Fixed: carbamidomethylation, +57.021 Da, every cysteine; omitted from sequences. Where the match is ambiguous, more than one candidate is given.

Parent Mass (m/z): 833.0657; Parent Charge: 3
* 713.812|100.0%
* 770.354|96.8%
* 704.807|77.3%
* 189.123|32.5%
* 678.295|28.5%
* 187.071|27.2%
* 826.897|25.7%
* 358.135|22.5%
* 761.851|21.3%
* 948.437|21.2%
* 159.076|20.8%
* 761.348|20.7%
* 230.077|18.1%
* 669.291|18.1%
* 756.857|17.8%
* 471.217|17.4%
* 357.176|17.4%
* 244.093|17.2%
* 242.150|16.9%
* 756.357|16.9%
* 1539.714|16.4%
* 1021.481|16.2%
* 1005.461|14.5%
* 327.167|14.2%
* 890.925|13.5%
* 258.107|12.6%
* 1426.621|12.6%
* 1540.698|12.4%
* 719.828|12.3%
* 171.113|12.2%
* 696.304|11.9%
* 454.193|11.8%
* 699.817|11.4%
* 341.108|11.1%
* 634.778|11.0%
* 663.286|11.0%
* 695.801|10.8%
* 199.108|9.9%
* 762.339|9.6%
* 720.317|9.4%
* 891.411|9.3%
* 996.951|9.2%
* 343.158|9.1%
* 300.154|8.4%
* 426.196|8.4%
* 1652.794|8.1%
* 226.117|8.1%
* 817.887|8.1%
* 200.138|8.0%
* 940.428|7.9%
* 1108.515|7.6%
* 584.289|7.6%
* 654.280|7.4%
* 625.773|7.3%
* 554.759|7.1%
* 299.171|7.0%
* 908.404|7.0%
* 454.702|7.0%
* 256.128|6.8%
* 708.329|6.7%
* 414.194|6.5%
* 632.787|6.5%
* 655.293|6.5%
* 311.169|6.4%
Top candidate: TPGAVNACHLSCSALLQDNIADAV
Confidence: 99%
Molecular formula: C103H169N31O37S2 | Precursor mass error: +0.6 ppm | Share of listed intensity explained: 79% | Backbone bonds with an ion: 15 of 23 | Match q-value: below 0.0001 | Taxon: Homo sapiens | Neutral mass: 2496.175 Da | Stretches of unproven order: T1-P2, V5-H9, I20-D22, A23-V24
Explained peaks: [(159.076, "int SA"), (171.113, "a2"), (187.071, "int AD"), (189.123, "y2"), (199.108, "b2"), (226.117, "int PGA"), (230.077, "int DN"), (242.150, "int LQ"), (244.093, "int QD"), (256.128, "b3"), (258.107, "int ADA"), (299.171, "a4"), (300.154, "int IAD"), (327.167, "b4"), (343.158, "int DNI"), (357.176, "y4-H2O"), (358.135, "int QDN"), (454.702, "b9++"), (471.217, "int LQDN"), (554.759, "b11++"), (625.773, "b12-H2O++"), (634.778, "b12++"), (669.291, "b13-H2O++"), (678.295, "b13++"), (704.807, "b14-H2O++"), (713.812, "b14++"), (761.348, "b15-H2O++"), (761.851, "b15-NH3++"), (770.354, "b15++"), (817.887, "b16-H2O++"), (826.897, "b16++"), (890.925, "b17++"), (908.404, "b9"), (948.437, "b18++"), (996.951, "b19-NH3++"), (1005.461, "b19++"), (1021.481, "b10"), (1108.515, "b11"), (1426.621, "b14"), (1539.714, "b15"), (1652.794, "b16")]

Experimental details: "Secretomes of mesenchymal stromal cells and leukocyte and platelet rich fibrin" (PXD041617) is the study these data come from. Sample source (organism): Homo sapiens. Protease for the digest: trypsin. Run on LTQ Orbitrap Elite, fragmented with HCD.